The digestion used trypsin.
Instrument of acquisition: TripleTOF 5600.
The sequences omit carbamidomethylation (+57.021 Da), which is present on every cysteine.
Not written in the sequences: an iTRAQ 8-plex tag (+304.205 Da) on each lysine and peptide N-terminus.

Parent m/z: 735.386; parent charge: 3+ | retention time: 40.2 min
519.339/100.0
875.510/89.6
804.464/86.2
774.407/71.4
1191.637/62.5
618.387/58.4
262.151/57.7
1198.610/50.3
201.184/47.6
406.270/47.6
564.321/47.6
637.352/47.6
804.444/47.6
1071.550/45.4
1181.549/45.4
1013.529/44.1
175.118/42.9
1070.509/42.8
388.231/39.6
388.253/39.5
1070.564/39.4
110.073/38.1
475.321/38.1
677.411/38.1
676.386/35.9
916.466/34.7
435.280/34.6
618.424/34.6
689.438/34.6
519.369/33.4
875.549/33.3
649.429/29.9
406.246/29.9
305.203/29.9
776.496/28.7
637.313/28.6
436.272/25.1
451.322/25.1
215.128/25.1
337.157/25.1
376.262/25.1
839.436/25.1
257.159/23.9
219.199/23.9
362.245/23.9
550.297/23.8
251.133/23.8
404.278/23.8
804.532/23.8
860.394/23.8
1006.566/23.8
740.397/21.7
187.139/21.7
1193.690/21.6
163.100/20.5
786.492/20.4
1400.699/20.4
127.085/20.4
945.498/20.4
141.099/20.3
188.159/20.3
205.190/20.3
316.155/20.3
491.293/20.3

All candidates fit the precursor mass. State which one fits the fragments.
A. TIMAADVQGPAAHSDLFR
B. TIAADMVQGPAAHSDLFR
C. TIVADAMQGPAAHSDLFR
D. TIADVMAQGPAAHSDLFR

Choice C, TIVADAMQGPAAHSDLFR. Matching b and y ions: 8 for A, 8 for B, 13 for C and 10 for D.

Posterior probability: 0.99
Peaks accounted for: 519.339 [b2], 875.510 [b6], 804.464 [b5], 1191.637 [b9], 1198.610 [y11], 1181.549 [y11-NH3], 1013.529 [y9], 175.118 [y1], 110.073 [imm(H)], 916.466 [y8], 618.424 [b3], 689.438 [b4], 550.297 [y4], 1006.566 [b7], 1400.699 [y13]